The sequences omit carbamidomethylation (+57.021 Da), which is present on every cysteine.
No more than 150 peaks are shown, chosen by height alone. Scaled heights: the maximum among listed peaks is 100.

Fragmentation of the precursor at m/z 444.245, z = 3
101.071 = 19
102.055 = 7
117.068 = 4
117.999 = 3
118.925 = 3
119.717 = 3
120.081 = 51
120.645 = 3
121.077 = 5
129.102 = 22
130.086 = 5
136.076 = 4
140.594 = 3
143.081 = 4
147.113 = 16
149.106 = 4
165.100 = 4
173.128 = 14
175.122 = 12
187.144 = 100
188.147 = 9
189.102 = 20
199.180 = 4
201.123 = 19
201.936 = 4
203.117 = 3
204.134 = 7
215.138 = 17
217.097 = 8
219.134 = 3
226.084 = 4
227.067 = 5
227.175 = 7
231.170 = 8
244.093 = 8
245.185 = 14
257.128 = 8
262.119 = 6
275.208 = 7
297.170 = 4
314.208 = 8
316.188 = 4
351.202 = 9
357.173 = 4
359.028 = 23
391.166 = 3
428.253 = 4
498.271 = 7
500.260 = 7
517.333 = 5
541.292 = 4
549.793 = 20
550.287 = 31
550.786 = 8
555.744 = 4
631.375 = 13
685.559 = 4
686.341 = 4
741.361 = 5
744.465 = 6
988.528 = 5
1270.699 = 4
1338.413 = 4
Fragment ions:
Imm-Q	101.071
Imm-E	102.055
y1-H2O	129.102
y1-NH3	130.086
y1	147.113
a2	187.144
a2 13C	188.147
b2	215.138
y2	275.208
y5²⁺	316.188
IQD internal	357.173
y7-H2O²⁺	428.253
y4	517.333
y9-H2O²⁺	549.793
y9-NH3²⁺	550.287
y9-NH3²⁺ 13C	550.786
y5	631.375
y6	744.465
y8	988.528
Matches:
1) TIQDEINELKK (99%)
Modified residues: none
Chemical formula: C57H99N15O21
Calculated monoisotopic mass: 1329.7140 Da
Bond coverage: 7 of 10
Protein match: Uncharacterized protein (LOC112282215, A0A2K1KI95)
Taxon: Physcomitrium patens
Neutral mass: 1329.713 Da

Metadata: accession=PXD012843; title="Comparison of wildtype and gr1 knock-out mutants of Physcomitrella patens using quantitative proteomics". The sample was obtained from Physcomitrium patens. The sample: material: protonema; treatment: high light; time: 1 h; mixed genotypes: wild type background (plastid roGFP2 sensor line) and gr1 knockout. The protease used was trypsin. For these measurements the instrument was Q Exactive and fragmentation was done by HCD.